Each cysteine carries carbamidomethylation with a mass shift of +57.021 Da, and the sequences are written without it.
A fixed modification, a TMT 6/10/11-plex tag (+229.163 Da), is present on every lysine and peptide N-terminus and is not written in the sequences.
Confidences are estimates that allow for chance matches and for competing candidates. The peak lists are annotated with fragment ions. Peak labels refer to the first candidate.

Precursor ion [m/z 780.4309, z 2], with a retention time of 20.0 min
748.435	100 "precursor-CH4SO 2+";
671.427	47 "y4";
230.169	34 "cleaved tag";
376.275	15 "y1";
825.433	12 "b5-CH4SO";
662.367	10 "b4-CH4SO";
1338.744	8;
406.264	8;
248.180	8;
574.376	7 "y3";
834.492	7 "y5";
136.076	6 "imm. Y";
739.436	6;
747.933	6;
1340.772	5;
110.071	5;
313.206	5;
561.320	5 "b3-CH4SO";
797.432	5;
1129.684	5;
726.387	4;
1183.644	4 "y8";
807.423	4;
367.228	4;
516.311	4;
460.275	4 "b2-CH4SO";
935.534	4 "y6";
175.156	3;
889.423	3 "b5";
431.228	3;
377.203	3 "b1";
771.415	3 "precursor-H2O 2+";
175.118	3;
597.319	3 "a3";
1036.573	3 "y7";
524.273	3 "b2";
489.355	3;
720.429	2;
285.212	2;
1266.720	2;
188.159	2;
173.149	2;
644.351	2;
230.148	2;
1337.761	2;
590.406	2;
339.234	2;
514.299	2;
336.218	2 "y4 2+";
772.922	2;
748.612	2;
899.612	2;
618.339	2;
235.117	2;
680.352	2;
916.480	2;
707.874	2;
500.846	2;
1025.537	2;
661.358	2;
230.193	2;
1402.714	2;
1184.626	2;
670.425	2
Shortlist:
1. M(+15.99)FTTYPPTK, 0.99
Precursor mass error: +0.1 ppm | Bonds covered: 7 of 8 | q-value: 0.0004 | Neutral mass: 1558.847 Da

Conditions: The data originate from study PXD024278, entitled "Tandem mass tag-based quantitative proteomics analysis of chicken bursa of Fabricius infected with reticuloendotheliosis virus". Sample: Gallus gallus. Sample details: strain: specific-pathogen-free chicken; material: bursa of Fabricius; fraction: 5. Proteins were cut into peptides with trypsin. MS instrument: Q Exactive Plus | fragmentation: HCD.